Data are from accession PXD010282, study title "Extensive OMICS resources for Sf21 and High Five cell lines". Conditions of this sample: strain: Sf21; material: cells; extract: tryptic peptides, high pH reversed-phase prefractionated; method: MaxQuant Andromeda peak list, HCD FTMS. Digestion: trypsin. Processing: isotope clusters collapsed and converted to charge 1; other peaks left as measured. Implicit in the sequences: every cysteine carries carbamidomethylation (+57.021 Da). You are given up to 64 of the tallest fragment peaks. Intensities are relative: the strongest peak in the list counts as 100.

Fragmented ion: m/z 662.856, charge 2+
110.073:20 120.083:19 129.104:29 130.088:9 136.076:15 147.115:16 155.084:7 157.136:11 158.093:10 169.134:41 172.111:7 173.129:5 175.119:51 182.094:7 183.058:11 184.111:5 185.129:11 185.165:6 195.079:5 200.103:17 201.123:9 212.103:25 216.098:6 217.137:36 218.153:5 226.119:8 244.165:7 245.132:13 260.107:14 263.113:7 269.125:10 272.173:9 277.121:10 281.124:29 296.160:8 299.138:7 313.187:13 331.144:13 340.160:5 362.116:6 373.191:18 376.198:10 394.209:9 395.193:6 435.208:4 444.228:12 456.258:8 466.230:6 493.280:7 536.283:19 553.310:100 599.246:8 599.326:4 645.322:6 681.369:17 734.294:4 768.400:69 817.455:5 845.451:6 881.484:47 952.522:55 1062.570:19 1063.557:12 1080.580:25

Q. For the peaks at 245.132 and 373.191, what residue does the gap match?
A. The separation is 128.059, consistent with glutamine (Q) at residue mass 128.059.

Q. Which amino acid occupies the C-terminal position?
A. That is arginine (R).

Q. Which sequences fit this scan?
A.
- LMQALSQPPSPR [0.99]

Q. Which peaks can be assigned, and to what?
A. 158.093 (y1-NH3), 173.129 (internal LS-CO), 175.119 (y1), 185.129 (internal AL), 200.103 (internal QA), 201.123 (internal LS), 216.098 (internal SQ), 217.137 (a2), 226.119 (internal QP), 245.132 (b2), 260.107 (internal MQ), 272.173 (y2), 313.187 (internal QAL), 331.144 (internal MQA), 373.191 (b3), 444.228 (b4), 456.258 (y4), 536.283 (y5-NH3), 553.310 (y5), 681.369 (y6), 768.400 (y7), 881.484 (y8), 952.522 (y9), 1062.570 (y10-H2O), 1063.557 (y10-NH3), 1080.580 (y10)